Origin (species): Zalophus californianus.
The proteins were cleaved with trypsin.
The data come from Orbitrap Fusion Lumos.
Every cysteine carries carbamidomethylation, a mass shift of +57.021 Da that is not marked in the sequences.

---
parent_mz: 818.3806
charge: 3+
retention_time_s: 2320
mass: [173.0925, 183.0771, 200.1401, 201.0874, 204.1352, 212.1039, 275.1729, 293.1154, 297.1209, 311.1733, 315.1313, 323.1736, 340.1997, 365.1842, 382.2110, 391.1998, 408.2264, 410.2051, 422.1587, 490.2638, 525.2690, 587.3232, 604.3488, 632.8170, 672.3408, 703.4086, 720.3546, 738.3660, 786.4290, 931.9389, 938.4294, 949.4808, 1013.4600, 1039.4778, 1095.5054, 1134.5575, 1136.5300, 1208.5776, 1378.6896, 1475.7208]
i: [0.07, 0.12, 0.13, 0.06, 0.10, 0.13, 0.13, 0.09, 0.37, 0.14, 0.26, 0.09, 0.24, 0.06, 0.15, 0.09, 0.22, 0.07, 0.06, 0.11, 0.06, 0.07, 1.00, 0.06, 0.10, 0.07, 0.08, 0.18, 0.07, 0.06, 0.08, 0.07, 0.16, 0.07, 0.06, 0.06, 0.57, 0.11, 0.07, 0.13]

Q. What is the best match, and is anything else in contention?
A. EANIYEEEPNKPTSMTESQAGK
Probability correct: 0.99
Alternative assignments: none found

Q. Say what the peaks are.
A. 204.1352 [y2] | 275.1729 [y3] | 490.2638 [y5] | 720.3546 [y7] | 938.4294 [y9] | 1039.4778 [y10] | 1136.5300 [y11] | 632.8170 [y12++] | 1475.7208 [y14] | 738.3660 [y14++] | 1013.4600 [y18++] | 201.0874 [b2] | 315.1313 [b3] | 183.0771 [b2-H2O] | 297.1209 [b3-H2O] | 410.2051 [b4-H2O] | 173.0925 [a2] | 212.1039 [int PN] | 293.1154 [int YE] | 340.1997 [int PNK] | 391.1998 [int NIY] | 422.1587 [int YEE]

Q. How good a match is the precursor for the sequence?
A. The expected m/z is 818.3761, making the error +5.5 ppm.

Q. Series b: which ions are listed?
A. b2 and b3.